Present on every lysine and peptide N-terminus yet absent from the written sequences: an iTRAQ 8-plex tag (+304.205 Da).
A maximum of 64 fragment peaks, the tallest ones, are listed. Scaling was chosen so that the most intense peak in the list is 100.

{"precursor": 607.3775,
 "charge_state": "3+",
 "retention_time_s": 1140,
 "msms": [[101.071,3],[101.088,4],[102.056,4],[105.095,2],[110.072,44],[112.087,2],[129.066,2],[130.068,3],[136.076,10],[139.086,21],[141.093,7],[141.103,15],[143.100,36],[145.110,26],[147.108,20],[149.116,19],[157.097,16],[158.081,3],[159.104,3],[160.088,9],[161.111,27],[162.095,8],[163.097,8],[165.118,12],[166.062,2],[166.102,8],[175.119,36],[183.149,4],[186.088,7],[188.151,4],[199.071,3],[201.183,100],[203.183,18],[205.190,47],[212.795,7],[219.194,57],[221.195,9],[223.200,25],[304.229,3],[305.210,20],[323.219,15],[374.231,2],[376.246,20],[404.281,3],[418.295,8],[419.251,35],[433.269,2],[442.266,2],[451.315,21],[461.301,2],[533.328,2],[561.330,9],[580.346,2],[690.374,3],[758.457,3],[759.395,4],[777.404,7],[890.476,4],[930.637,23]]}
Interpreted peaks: y1+ 175.119; y5+ 930.637; b1+ 376.246; b2+ 433.269; b3+ 561.330; b4+ 690.374; b5+ 777.404; b6+ 890.476; b5-H2O+ 759.395; a3+ 533.328; imm. Q 101.071; imm. E 102.056; imm. R-NH3 112.087; intact tag 305.210
Best match: AGQESLPILKR
Probability: 0.90
Mods: only the fixed ones
Molecular formula: C67[13C]14H142N22[15N]2O22
Theoretical neutral mass: 1819.1141 Da
Precursor mass error: -1.9 ppm
Matched intensity: 17%
Order not shown by the fragments: P7-K10

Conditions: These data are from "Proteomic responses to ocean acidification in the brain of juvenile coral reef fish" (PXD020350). Organism of origin: Acanthochromis polyacanthus. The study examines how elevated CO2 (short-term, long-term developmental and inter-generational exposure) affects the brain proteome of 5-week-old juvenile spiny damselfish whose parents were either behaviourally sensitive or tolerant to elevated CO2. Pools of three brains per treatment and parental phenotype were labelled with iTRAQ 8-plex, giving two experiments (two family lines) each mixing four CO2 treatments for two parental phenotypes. Recorded for this sample: material: whole brain; time: juvenile, 5 weeks old; extract: protein, tryptic peptides, SCX fractionated; mixed channels: control and elevated CO2 (short-term, long-term, inter-generational) for sensitive and tolerant parental phenotypes. Enzyme used for proteolysis: trypsin. Analysis was carried out on Q Exactive HF.